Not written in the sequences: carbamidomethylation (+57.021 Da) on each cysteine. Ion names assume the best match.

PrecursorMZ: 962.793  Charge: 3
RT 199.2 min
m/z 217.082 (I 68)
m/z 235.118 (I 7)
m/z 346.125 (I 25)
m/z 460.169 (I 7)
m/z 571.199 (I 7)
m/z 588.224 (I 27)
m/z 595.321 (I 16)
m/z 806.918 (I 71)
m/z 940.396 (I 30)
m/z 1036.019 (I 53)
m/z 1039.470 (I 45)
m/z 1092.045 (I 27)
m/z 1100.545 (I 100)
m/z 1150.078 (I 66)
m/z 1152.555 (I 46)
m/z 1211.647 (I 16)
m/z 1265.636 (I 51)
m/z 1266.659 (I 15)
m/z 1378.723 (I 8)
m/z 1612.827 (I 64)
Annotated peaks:
b2 217.082
internal-PH 235.118
b3 346.125
b4 460.169
b5-NH3 571.199
b5 588.224
y5 595.321
y14++ 806.918
y8 940.396
y18++ 1036.019
y9 1039.470
y19++ 1100.545
y20++ 1150.078
y10 1152.555
y11 1265.636
y12 1378.723
y14 1612.827
Hits:
* SEENQVESEELPHLLLVDDDATFTR: firm, 99%
Elemental formula: C123H192N32O48; Monoisotopic mass: 2885.3567 Da; Share of listed intensity explained: 92%; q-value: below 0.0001; Precursor neutral mass: 2885.357 Da

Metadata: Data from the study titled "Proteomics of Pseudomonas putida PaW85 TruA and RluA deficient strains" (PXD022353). The biological source of the sample is Pseudomonas putida KT2440. Experimental condition: strain: PaW85 (KT2440 isogenic); material: whole cells; genotype: rluA deletion; medium: M9 glucose + casamino acids; time: mid-log phase. The peptides come from proteins digested with trypsin. Spectra from LTQ Orbitrap XL.